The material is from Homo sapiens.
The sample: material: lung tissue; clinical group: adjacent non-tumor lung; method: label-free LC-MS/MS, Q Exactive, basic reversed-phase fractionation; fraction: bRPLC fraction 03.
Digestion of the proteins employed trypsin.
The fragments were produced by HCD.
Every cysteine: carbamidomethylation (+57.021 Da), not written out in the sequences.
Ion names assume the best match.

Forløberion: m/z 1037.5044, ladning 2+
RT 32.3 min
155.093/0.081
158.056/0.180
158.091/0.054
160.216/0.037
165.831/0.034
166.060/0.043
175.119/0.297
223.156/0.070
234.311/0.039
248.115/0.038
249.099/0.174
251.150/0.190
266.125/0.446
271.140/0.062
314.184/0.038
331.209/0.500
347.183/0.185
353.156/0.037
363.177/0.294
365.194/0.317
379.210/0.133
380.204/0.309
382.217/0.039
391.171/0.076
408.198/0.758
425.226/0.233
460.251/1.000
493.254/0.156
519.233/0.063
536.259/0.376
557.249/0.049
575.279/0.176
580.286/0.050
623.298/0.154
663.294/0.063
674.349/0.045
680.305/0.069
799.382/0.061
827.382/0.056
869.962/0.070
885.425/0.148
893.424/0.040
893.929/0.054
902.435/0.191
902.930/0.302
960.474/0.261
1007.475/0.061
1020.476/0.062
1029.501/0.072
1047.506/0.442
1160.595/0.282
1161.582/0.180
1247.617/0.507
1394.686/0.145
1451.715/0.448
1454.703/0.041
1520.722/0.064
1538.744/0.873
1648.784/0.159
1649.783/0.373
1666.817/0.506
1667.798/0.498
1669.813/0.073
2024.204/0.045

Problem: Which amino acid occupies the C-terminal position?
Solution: R (arginine).

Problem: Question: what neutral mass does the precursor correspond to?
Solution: From (m/z − 1.00728) × 2 we get 2072.994 Da.

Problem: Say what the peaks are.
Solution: 175.119 y1 +R | 331.209 y3 +GV | 460.251 y4 +E | 575.279 y5 +D | 674.349 y6 +V | 960.474 y9 +GTQ | 1047.506 y10 +S | 1160.595 y11 +L | 1247.617 y12 +S | 1394.686 y13 +F | 1451.715 y14 +G | 1538.744 y15 +S | 1666.817 y16 +Q | 902.435 y17++ +H | 158.056 b1 +(+43.01)-N | 271.140 b2 +L | 408.198 b3 +H | 536.259 b4 +Q | 680.305 b6 +SG | 827.382 b7 +F | 158.091 y1-NH3 | 314.184 y3-NH3 | 1029.501 y10-H2O | 1520.722 y15-H2O | 1648.784 y16-H2O | 1649.783 y16-NH3 | 893.424 y17-H2O++ | 893.929 y17-NH3++ | 391.171 b3-NH3 | 519.233 b4-NH3 | 380.204 a3 | 799.382 a7 | 223.156 internal LH-CO | 251.150 internal LH | 266.125 internal HQ | 353.156 internal HQS | 379.210 internal LHQ | 902.930 y17++ 13C

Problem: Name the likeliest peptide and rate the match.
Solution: (+43.01)-NLHQSGFSLSGTQVDEGVR (confidence 99%)

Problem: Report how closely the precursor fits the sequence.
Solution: A theoretical m/z of 1037.5010 puts the error at +3.2 ppm.

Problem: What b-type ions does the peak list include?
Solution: b1, b2, b3, b4, b6 and b7.

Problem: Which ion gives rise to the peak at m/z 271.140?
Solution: The peak at m/z 271.140 belongs to b2, i.e. the first 2 residues (NL), charge 1+.

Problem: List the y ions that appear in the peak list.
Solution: y1, y3, y4, y5, y6, y9, y10, y11, y12, y13, y14, y15, y16 and y17.